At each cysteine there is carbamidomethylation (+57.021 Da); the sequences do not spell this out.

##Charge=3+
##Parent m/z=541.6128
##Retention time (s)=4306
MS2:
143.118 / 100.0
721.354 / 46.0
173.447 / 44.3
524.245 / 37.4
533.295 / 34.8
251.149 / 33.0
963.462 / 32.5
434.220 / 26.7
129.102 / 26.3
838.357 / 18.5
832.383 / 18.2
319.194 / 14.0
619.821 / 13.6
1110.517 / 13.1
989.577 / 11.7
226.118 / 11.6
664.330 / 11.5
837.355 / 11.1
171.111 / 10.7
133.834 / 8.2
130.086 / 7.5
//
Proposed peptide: GLVDKFNQGMVDTAK (almost certain)
Chemical formula: C70H115N19O23S | Monoisotopic mass: 1621.8134 Da | Share of listed intensity explained: 67% | Bonds covered: 9 of 14 | From protein: Protein disulfide isomerase CRELD2 (CRELD2, Q6UXH1) | Protein positions: 36-50 | Observed mass: 1621.817 Da
Explained peaks:
  129.102 y1-H2O
  130.086 y1-NH3
  143.118 a2
  171.111 b2
  319.194 y3
  434.220 y4
  533.295 y5
  619.821 y11²⁺
  664.330 y6
  721.354 y7
  832.383 y8-NH3
  963.462 y9
  1110.517 y10

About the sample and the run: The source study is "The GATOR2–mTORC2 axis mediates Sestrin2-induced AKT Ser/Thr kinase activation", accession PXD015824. The sample derives from Homo sapiens. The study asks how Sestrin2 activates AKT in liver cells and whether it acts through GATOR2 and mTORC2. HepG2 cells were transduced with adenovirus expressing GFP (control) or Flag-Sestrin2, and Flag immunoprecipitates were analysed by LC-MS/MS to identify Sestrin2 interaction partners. Proteins were proteolysed with trypsin. These are HCD spectra acquired on Orbitrap Fusion.